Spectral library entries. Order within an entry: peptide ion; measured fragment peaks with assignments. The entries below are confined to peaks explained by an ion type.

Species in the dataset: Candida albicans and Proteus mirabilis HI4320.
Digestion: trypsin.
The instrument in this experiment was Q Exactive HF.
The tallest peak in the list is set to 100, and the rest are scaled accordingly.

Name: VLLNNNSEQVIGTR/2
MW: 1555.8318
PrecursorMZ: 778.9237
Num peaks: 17
175.119 45 y1
185.165 100 a2
199.180 15 internal LL-CO
213.160 85 b2
227.174 16 internal LL
228.135 15 internal LN
229.094 11 internal NN
333.188 69 y3
446.273 56 y4
545.341 20 y5
673.397 34 y6
802.438 25 y7
889.464 47 y8
1003.515 25 y9
1117.550 33 y10
1231.599 36 y11
1344.685 17 y12
Assignment confidence: high